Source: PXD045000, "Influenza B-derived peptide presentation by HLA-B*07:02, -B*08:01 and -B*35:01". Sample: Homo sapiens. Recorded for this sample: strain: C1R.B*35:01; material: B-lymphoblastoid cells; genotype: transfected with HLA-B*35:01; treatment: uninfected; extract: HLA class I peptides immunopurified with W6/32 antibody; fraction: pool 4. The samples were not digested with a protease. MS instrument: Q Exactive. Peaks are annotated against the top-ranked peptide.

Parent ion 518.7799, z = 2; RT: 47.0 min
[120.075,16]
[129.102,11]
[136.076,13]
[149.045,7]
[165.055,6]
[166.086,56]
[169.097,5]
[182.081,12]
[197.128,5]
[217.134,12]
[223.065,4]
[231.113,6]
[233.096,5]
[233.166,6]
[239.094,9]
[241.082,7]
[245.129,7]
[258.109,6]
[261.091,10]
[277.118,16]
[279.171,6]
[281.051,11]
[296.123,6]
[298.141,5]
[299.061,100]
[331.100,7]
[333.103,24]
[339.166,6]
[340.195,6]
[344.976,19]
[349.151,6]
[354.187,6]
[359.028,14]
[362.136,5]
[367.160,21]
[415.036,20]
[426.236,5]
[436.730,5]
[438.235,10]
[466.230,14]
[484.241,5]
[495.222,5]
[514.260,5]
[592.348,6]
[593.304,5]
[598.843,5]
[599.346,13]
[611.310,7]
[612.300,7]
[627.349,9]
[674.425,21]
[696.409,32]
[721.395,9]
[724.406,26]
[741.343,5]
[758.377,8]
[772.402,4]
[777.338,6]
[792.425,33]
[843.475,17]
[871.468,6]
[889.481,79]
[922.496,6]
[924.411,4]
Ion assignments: 166.09 (y1), 217.13 (a2), 245.13 (b2), 279.17 (y2), 298.14 (int(PAE)), 426.24 (int(PAEK)), 436.73 (y8-NH3^2+), 592.35 (y5), 721.40 (y6), 758.38 (b7), 792.43 (y7), 843.48 (a8), 871.47 (b8), 889.48 (y8)
First choice: FPAEKGQLF
Posterior probability: 99%
Next best: none in contention
Formula: C50H73N11O13
Theoretical neutral mass: 1035.5389 Da
Explained intensity: 30%
Source protein: CREB-regulated transcription coactivator 2 (CRTC2, Q53ET0)
Position in protein: 152-160